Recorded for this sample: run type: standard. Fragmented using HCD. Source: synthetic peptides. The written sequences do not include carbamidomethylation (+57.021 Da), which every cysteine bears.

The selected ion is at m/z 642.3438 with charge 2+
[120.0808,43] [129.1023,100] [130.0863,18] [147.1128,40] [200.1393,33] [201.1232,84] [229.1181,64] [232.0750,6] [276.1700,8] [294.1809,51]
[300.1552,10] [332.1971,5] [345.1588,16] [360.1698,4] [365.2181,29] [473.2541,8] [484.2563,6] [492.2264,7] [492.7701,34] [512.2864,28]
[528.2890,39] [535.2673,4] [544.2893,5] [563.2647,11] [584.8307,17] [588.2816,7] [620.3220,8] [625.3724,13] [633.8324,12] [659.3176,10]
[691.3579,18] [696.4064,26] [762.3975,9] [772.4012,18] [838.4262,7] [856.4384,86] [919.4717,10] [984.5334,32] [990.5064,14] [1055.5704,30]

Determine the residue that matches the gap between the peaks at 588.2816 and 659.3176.
Gap 71.0360: alanine (A), residue mass 71.0371.

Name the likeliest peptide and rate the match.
{"DLAKCALFAFK": 0.99}

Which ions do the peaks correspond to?
147.1128 y1
294.1809 y2
365.2181 y3
512.2864 y4
625.3724 y5
696.4064 y6
856.4384 y7
984.5334 y8
492.7701 y8++
1055.5704 y9
528.2890 y9++
584.8307 y10++
229.1181 b2
300.1552 b3
588.2816 b5
659.3176 b6
772.4012 b7
919.4717 b8
990.5064 b9
129.1023 y1-H2O
130.0863 y1-NH3
276.1700 y2-H2O
484.2563 y8-NH3++
201.1232 a2
633.8324 precursor-NH3++
200.1393 internal AK
232.0750 internal CA
332.1971 internal ALF
345.1588 internal CAL
360.1698 internal AKC
473.2541 internal LAKC
492.2264 internal CALF
120.0808 F immonium

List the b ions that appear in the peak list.
b2, b3, b5, b6, b7, b8 and b9.